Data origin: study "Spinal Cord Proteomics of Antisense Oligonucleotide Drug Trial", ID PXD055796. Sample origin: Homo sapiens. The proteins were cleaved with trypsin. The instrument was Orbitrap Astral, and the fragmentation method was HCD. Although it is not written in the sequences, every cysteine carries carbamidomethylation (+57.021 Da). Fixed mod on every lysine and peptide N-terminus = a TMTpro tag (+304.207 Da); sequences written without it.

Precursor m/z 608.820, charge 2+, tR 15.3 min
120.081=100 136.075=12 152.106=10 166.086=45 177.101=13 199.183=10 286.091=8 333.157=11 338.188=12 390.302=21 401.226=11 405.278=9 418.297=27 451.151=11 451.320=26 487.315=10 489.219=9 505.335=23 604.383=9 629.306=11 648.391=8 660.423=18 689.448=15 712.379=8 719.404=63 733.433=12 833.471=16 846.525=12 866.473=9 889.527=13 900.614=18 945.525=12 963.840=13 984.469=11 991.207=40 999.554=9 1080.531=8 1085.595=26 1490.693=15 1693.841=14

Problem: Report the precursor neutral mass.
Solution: M = (m/z − 1.00728) × 2 = 1215.625 Da.

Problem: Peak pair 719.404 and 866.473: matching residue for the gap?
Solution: Gap 147.069: phenylalanine (F), residue mass 147.068.

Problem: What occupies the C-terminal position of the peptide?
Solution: Phenylalanine (F).

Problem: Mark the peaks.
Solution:
  166.086 y1 +F
  418.297 b1 +L
  604.383 b2 +W
  719.404 b3 +D
  866.473 b4 +F
  333.157 y3-18
  390.302 a1
  120.081 imm(F)

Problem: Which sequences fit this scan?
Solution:
- LWDFQGF 95%

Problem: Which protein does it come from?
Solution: Platelet-activating factor acetylhydrolase IB subunit beta (PAFAH1B1, P43034), residues 176 to 182.

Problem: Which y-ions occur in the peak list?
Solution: y1.